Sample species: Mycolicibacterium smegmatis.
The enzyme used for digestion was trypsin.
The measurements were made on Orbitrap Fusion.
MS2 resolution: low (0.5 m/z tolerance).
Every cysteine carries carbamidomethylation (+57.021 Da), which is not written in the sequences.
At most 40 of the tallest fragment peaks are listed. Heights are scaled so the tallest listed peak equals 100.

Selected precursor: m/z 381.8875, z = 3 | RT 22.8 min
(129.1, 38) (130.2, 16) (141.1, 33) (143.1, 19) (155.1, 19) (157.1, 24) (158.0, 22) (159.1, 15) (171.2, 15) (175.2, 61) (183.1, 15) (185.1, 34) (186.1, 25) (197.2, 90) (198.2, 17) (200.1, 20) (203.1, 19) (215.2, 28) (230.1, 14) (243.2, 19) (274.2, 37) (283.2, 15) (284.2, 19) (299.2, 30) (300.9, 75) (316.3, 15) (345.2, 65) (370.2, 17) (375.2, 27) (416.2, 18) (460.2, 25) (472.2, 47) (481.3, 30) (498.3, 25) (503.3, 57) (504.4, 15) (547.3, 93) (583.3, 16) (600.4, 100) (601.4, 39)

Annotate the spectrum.
y1 +R (175.2), y2 +V (274.2), y3 +A (345.2), y4 +D (460.2), y5 +S (547.3), b2 +KA (200.1), b5 +VQA (498.3), y1-H2O (157.1), b2-NH3 (183.1), b3 or b6++ (299.2)

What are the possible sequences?
KAVQAVSDAVR
Probability: 0.99

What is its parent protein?
Chaperone protein ClpB (clpB, I7G296), residues 577 to 587.